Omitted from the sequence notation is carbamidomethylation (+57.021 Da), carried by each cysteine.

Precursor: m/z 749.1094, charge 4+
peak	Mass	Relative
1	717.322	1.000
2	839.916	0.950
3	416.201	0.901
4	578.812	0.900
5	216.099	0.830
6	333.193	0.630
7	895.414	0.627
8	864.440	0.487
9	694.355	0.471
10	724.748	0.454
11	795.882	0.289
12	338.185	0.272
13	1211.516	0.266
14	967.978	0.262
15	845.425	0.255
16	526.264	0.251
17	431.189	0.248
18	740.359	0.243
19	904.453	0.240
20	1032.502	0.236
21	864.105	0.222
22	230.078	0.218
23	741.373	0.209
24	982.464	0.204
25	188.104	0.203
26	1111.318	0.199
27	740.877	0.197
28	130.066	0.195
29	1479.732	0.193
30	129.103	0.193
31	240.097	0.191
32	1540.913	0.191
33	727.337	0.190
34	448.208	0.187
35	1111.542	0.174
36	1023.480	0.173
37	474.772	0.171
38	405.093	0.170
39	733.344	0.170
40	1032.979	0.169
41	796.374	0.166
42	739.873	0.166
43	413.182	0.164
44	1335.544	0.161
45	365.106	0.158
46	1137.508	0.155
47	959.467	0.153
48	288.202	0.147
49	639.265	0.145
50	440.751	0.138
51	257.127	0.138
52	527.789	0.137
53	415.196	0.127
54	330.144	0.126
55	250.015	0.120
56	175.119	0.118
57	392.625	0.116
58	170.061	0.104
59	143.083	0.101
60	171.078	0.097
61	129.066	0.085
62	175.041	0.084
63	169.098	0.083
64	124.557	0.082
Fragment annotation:
y2 333.193
y6 717.322
y7 845.425
y13 1479.732
y13++ 740.359
y15++ 839.916
y17++ 967.978
y18++ 1032.502
y20++ 1111.542
y20+++ 741.373
b2 216.099
b3 330.144
b4 431.189
y1-H2O 129.103
y14-NH3++ 795.882
y16-NH3++ 895.414
y17-NH3++ 959.467
y18-H2O++ 1023.480
b4-H2O 413.182
b5-H2O 526.264
a2 188.104
int. QQ 257.127
int. QAQS 415.196
Top hit: NTNTINNGTQ[+0.9840]QQAQSMTTTIKPGDDWK (confidence 0.45); else NTNTINN[+0.9840]GTQQQAQSMTTTIKPGDDWK (confidence 0.20); else NTNTINNGTQQ[+0.9840]QAQSMTTTIKPGDDWK (confidence 0.10); else NTNTINNGTQQQ[+0.9840]AQSMTTTIKPGDDWK (confidence 0.05)
These differ only in where the modification sits.
Source protein: Probable ATP-dependent RNA helicase DDX6 (DDX6, P26196)

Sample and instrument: The origin of the sample is Homo sapiens. Enzyme used for proteolysis: trypsin. The peptide ions were fragmented by HCD.